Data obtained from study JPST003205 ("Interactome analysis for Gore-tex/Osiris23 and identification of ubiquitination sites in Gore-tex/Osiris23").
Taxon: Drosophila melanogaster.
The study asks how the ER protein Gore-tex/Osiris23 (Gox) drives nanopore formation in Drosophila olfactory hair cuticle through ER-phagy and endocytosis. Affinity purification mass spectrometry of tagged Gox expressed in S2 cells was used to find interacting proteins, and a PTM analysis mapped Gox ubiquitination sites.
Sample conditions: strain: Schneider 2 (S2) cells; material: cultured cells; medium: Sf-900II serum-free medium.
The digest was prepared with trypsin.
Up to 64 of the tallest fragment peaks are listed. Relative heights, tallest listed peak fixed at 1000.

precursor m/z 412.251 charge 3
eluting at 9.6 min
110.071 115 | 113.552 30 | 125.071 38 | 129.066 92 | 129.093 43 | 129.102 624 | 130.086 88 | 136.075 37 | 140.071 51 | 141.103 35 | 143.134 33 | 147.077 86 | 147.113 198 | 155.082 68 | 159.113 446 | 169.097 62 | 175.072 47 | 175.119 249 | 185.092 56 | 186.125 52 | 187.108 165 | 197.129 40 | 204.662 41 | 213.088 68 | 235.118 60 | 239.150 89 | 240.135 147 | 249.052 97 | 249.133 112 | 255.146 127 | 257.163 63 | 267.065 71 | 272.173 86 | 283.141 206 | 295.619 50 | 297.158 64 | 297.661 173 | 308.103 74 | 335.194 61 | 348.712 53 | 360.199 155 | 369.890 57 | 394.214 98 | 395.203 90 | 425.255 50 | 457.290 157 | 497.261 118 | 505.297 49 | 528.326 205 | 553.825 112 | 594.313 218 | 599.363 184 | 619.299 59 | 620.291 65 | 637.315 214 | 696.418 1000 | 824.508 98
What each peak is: 696.418 [y7] | 175.119 [y1] | 283.141 [int. PGQ] | 528.326 [y5] | 599.363 [y6] | 457.290 [y4] | 240.135 [int. PAA] | 255.146 [y2-17] | 553.825 [y11^2+] | 824.508 [y8] | 394.214 [b4-17] | 272.173 [y2] | 297.158 [int. PAAG] | 257.163 [int. AGK] | 348.712 [y7^2+] | 425.255 [int. QKPA] | 505.297 [y10^2+]
Sequences that fit: {"KPGQKPAAGKPR": "99%"}
Modifications: none | Explained intensity: 41% | Bonds covered: 9 of 11 | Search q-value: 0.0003 | Organism: Drosophila melanogaster | Residues the ladder does not order: G3-Q4, G9-K10